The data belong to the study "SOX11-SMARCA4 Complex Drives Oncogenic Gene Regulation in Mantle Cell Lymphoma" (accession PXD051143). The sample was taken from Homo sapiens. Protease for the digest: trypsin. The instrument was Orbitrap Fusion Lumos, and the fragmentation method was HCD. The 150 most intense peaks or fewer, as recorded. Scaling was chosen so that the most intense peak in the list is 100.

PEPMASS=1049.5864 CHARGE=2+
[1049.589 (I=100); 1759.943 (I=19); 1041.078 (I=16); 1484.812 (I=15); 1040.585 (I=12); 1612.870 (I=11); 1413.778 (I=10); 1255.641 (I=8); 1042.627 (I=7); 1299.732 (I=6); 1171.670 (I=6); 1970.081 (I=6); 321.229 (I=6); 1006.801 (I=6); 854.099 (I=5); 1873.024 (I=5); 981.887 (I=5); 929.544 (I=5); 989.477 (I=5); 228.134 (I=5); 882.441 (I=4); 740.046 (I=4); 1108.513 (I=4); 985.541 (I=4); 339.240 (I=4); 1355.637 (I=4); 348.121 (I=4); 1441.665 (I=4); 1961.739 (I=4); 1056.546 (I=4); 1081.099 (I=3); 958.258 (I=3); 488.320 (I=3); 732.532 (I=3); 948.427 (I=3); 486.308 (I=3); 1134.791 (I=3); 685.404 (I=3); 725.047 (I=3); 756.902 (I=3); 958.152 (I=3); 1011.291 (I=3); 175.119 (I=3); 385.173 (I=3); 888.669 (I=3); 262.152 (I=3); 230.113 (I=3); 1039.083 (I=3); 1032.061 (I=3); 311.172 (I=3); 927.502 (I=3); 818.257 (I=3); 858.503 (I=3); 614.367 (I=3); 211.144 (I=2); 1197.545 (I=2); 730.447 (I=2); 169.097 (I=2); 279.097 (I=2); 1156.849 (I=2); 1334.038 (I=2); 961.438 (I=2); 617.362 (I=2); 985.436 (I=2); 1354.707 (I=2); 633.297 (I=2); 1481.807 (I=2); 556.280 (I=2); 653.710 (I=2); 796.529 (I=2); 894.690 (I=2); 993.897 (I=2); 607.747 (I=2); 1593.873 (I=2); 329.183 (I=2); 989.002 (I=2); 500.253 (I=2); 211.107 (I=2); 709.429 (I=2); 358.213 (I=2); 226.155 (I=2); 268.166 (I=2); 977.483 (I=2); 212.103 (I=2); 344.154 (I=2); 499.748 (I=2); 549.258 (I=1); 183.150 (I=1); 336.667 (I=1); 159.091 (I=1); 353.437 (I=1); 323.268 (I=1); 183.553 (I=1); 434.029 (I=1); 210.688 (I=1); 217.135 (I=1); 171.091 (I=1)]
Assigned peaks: 175.119 y1, 262.152 y2, 488.320 y4, 617.362 y5, 730.447 y6, 858.503 y7, 929.544 y8, 1042.627 y9, 1171.670 y10, 1299.732 y11, 1413.778 y12, 1484.812 y13, 1612.870 y14, 1759.943 y15, 1873.024 y16, 1970.081 y17, 985.541 y17^2, 226.155 b2, 339.240 b3, 486.308 b4, 614.367 b5, 685.404 b6, 927.502 b8, 1056.546 b9, 1481.807 b13, 358.213 y3-NH3, 321.229 b3-H2O, 1040.585 parent-H2O^2, 1049.589 parent^2, 183.150 int. PI-CO, 211.144 int. PI, 1041.078 parent-H2O^2+i
Peptide: KPIFQANQELAQLELISR
Probability correct: 0.99
Also possible: none in contention
Molecular formula: C94H156N26O28 | Precursor mass error: +0.0 ppm | Explained intensity: 61% | Bond coverage: 16 of 17 | Protein match: Cyclin-dependent kinase 13 (CDK13, Q14004) | Measured neutral mass: 2097.158 Da | Order taken from the database: none